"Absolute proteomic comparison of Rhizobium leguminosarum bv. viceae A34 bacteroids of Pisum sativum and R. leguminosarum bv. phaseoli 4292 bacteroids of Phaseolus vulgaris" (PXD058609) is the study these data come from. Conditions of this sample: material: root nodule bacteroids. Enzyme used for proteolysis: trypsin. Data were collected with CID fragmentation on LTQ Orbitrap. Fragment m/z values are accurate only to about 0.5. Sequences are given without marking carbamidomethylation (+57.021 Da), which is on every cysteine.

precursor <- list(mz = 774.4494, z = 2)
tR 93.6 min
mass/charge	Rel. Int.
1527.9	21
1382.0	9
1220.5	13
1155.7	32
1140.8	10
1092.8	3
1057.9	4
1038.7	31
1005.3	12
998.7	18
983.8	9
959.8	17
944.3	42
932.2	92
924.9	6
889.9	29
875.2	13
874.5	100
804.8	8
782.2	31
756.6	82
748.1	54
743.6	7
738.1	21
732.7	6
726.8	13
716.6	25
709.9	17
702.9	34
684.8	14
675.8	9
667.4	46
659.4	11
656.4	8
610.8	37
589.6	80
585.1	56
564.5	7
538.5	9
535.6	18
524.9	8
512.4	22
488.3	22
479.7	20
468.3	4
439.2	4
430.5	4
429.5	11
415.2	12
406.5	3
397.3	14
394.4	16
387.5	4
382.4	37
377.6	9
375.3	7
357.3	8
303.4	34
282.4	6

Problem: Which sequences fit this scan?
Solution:
1. TLLQSMTALTLLSR, very high

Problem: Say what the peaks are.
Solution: 375.3 -> y3, 488.3 -> y4, 589.6 -> y5, 702.9 -> y6, 387.5 -> y7^2, 874.5 -> y8, 1092.8 -> y10, 610.8 -> y11^2, 667.4 -> y12^2, 959.8 -> b9, 357.3 -> y3-H2O, 439.2 -> b4-NH3, 656.4 -> b6-H2O

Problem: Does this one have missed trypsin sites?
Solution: The peptide contains none.